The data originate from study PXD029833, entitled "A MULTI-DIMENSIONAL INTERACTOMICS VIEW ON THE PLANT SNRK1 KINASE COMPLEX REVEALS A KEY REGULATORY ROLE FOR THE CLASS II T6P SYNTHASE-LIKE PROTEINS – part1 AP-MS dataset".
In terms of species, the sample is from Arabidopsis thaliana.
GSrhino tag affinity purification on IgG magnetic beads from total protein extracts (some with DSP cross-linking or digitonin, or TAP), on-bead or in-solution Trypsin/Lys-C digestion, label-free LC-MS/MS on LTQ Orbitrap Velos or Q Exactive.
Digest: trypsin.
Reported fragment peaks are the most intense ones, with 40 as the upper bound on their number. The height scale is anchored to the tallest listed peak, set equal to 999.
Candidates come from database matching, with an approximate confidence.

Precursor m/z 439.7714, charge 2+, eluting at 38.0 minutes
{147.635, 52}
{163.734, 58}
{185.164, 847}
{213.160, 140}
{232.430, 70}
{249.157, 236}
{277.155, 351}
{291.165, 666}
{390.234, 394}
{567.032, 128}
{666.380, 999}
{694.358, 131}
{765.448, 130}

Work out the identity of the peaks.
y(3) +SGK = 291.165; y(4) +V = 390.234; y(6) +YL = 666.380; y(7) +V = 765.448; b(2) +IV = 213.160; a(2) = 185.164; int. YL-CO = 249.157; int. YL = 277.155

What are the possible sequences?
1. IVYLVSGK - 0.99

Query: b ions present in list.
b2.